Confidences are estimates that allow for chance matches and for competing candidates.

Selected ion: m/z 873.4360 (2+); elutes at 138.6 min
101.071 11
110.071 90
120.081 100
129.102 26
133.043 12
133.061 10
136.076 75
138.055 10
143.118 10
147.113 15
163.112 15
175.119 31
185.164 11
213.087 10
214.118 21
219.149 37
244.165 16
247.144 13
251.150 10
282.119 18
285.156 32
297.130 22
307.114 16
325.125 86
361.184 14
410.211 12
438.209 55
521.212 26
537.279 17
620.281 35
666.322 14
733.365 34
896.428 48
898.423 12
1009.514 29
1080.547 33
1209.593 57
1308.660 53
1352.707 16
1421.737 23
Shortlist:
1. [+43.0058]-GSHLVEALYLVC[+57.0215]GER 99%
Modifications: carbamylation on the N-terminus and carbamidomethylation on C12
Molecular formula: C75H120N22O24S
Monoisotopic mass: 1744.8567 Da
Mass error: +0.5 ppm
Matched intensity: 67%
Backbone bonds with an ion: 11 of 14
Observed mass: 1744.857 Da
Peak assignments:
110.071,immonium H
133.043,immonium C(cam)
136.076,immonium Y
175.119,y1
251.150,HL internal
297.130,a3
307.114,b3-H2O
325.125,b3
361.184,y3
410.211,a4
438.209,b4
521.212,y4
537.279,b5
620.281,y5
666.322,b6
733.365,y6
896.428,y7
1009.514,y8
1080.547,y9
1209.593,y10
1308.660,y11
1421.737,y12

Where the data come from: Organism(s): Homo sapiens. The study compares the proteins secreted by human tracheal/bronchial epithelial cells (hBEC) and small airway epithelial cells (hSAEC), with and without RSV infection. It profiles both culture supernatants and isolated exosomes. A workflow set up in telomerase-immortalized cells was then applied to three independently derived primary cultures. Tandem mass spectra were obtained by HCD.